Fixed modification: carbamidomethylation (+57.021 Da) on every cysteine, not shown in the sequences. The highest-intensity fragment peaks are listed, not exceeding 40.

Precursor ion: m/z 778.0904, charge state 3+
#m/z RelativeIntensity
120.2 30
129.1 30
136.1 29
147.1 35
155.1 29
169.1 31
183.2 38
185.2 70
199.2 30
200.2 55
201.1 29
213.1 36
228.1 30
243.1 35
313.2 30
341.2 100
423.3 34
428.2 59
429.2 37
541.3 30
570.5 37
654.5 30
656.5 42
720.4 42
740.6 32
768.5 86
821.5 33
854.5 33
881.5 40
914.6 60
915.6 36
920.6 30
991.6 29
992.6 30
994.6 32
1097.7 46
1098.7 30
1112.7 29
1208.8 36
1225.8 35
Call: LVQLPSQDLIQNENGLFYLK
Probability correct: 99%
Mods: none
Chemical formula: C107H170N26O32
Calculated monoisotopic mass: 2331.2474 Da
Error: +0.8 ppm
Backbone bonds with an ion: 11 of 19
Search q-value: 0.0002
Protein match: Flagellar basal-body rod protein FlgF (flgF, P57423)
Position in protein: 153-172
Order taken from the database: L1-V2, L4-D8, N12-E13, G15-L16, Y18-L19
Ions assigned: 120.2 (imm. F), 129.1 (y1-H2O), 136.1 (imm. Y), 147.1 (y1), 185.2 (a2), 213.1 (b2), 313.2 (a3), 341.2 (b3), 423.3 (y3), 570.5 (y4), 740.6 (y6), 854.5 (y7), 881.5 (b8), 994.6 (b9), 1097.7 (y9), 1098.7 (y9 iso1), 1225.8 (y10)

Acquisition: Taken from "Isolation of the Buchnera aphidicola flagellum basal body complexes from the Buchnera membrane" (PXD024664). The sample comes from Buchnera aphidicola str. APS (Acyrthosiphon pisum). Conditions of this sample: strain: APS (symbiont of Acyrthosiphon pisum); material: Buchnera cells isolated from pea aphids; host: Acyrthosiphon pisum line LSR1, 4th instar. Protease used: trypsin. Mass spectrometer: Orbitrap Fusion. Expect fragment mass errors of up to 0.5 m/z.